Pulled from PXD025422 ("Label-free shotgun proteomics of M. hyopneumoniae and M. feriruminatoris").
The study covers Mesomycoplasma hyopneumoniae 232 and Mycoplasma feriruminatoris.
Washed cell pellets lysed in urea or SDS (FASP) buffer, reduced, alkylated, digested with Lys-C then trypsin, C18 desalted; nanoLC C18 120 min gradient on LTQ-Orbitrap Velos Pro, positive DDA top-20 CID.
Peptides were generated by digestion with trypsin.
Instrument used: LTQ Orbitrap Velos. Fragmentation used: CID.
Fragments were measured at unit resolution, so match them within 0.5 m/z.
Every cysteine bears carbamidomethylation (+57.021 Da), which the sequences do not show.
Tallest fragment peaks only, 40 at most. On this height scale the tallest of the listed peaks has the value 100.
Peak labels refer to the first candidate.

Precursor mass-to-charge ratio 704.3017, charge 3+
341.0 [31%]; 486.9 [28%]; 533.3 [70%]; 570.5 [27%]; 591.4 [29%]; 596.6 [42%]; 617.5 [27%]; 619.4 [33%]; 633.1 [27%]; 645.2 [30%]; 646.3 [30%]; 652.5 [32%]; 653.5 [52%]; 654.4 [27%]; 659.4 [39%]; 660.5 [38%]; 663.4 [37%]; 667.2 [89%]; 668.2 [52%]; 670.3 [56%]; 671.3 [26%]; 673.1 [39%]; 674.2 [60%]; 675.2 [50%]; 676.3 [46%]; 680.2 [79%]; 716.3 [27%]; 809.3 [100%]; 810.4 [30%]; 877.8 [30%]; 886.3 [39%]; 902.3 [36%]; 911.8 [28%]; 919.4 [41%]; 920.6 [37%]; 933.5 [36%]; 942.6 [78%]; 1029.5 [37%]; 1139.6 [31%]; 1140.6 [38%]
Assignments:
y7^2	486.9
y4	533.3
b10^2	570.5
y9^2	596.6
y5	680.2
b12^2	716.3
y6	809.3
y6+i	810.4
y14^2	886.3
b15^2	911.8
b8	919.4
y15^2	942.6
y8	1029.5
b10	1139.6
Proposed sequence: NILENGDYYGYEFNEDR
Estimated probability: 99%
Mods: none; Chemical formula: C93H127N23O34; Error: -3.9 ppm; Explained intensity: 39%; Backbone bonds with an ion: 9 of 16; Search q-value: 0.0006; Organism: Mesomycoplasma hyopneumoniae; Measured neutral mass: 2109.883 Da; Stretches of unproven order: N1-I2, E4-Y8, N14-E15, D16-R17